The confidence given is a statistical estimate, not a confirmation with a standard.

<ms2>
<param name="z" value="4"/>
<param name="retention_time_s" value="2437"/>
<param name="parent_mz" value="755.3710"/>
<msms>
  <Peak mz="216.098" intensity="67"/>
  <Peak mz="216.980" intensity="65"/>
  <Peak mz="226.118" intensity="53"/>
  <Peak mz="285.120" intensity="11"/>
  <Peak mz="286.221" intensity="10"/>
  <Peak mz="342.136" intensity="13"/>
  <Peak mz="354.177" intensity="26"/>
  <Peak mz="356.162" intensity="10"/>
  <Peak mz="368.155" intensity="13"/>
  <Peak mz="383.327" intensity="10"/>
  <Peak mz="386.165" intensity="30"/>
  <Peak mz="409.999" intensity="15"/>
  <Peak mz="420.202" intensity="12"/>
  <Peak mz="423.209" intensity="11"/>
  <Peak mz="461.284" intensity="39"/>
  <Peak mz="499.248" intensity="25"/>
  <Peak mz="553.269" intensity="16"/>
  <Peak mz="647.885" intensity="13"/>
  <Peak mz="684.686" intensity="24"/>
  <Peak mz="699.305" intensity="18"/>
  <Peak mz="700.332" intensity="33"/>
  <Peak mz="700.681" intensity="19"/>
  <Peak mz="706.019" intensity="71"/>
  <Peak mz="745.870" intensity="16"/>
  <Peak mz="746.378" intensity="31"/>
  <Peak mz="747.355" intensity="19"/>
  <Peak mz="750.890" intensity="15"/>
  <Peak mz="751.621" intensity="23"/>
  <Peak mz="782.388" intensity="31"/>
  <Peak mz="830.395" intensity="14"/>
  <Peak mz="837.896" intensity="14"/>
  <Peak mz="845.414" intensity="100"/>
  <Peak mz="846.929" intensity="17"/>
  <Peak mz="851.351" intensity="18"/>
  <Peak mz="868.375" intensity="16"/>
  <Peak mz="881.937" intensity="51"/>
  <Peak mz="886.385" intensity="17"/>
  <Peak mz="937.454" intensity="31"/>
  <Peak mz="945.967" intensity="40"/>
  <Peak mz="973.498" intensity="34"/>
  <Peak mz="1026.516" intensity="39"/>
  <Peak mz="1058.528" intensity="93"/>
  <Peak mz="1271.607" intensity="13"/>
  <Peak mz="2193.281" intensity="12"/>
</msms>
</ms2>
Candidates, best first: {"NTSTINNGTPQQAQSM[Oxidation]AATIKPGDDWKK": "high"}
PTMs: oxidation on M16; Precursor mass error: +1.2 ppm; Share of listed intensity explained: 65%; Cleavages seen: 8 of 27; Neutral mass: 3017.455 Da
Peak labels:
ion	m/z
b2	216.10
internal PQ	226.12
b3-H2O	285.12
internal PQQ	354.18
b4-H2O	386.17
y7^2	423.21
y3	461.28
b5-H2O	499.25
internal PQQAQ	553.27
internal PGDDWK	699.31
y19^3	706.02
y14^2	782.39
y15-NH3^2	837.90
y7	845.41
y16^2	881.94
b9-NH3	886.39
y17-NH3^2	937.45
y17^2	945.97
y8	973.50
y19-CH4SO^2	1026.52
y19^2	1058.53

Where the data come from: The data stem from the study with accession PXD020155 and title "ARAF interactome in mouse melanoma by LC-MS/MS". Sample from Mus musculus. Recorded for this sample: strain: NRAS-mutated mouse melanoma cells; material: cultured melanoma cells; medium: HAM F-12 with 10% fetal bovine serum; extract: anti-ARAF immunoprecipitation, on-bead tryptic digest. Peptides were produced with trypsin as the protease. Mass spectrometer: Q Exactive HF-X. Fragmentation method: HCD.